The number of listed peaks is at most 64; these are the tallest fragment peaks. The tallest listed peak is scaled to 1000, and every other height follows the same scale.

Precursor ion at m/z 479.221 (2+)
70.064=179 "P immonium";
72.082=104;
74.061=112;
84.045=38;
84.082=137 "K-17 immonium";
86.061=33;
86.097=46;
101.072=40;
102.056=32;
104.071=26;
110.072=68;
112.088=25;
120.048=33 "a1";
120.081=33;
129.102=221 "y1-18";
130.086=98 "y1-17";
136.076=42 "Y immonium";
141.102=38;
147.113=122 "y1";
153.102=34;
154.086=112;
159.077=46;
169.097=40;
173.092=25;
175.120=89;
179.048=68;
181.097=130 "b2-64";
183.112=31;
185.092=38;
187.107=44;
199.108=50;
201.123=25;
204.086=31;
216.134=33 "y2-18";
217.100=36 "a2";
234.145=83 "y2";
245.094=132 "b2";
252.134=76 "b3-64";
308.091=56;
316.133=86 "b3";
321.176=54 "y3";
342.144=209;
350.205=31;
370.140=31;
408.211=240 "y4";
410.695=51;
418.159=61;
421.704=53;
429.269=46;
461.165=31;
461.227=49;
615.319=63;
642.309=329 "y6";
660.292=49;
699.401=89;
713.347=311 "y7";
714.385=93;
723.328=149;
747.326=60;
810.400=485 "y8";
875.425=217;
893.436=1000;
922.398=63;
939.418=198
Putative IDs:
1) M(+15.99)PAYASSSK (secure)
PTMs: oxidation on M1
Monoisotopic mass: 956.4273 Da
Explained intensity: 42%
Cleavages seen: 7 of 8
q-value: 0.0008
Source protein: Immunoglobulin mu Fc receptor (FCMR, O60667)
Residues: 150-158
Taxon: Homo sapiens
Precursor neutral mass: 956.427 Da
Stretches of unproven order: Y4-A5

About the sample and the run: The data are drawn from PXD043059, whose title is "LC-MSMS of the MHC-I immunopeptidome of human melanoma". Organism(s): Homo sapiens. Conditions of this sample: extract: MHC class I immunoprecipitated peptides. No protease was used to prepare these peptides. Instrument for these spectra: orbitrap.